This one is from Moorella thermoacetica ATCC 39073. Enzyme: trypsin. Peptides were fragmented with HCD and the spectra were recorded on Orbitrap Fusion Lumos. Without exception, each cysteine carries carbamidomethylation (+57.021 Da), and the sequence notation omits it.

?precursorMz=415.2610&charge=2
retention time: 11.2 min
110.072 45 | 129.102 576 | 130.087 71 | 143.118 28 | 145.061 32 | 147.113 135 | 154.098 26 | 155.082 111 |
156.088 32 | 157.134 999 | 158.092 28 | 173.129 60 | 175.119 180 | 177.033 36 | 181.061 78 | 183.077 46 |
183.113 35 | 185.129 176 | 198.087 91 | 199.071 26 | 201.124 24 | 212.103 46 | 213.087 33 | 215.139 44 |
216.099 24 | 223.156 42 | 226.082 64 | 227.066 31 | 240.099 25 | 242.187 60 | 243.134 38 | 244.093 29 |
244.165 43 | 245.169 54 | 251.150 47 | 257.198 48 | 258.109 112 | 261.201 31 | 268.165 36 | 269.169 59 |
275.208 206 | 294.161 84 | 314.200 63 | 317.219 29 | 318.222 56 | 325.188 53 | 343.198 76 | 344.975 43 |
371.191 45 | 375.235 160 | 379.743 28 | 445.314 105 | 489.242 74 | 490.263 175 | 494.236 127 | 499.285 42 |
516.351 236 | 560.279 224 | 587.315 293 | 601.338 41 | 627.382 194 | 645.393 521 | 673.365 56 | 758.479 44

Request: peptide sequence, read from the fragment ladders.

Charge 2+ and m/z 415.2610 put the neutral mass of the precursor at 828.507 Da.

y series read C-terminus first; origin at water plus a proton (19.018):
y1 147.113: +128.095 = K
y2 275.208: +128.095 = K
y4 445.314: +170.106 = possibly A + V, or G + L/I
y5 516.351: +71.037 = A
y6 645.393: +129.042 = E
y7 758.479: +113.086 = L/I
Whole peptide (MH+) minus the last y ion: 71.04 = A

Combined: ALEA[gap 170.106]KK. These steps give only the mass of each gap. Each L may be isoleucine.

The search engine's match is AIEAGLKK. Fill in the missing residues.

GL accounts for the 170.106 gap (calc. 170.106).
Peptide mass: 828.507 Da (calculated).

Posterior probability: 99%
Fragment matches: 147.113 y1+; 275.208 y2+; 445.314 y4+; 516.351 y5+; 645.393 y6+; 758.479 y7+; 379.743 y7++; 185.129 b2+; 129.102 y1-H2O+; 130.087 y1-NH3+; 257.198 y2-H2O+; 627.382 y6-H2O+; 157.134 a2+; 215.139 int IE-CO; 240.099 int EAG-H2O; 242.187 int LK; 243.134 int IE; 258.109 int EAG; 371.191 int IEAG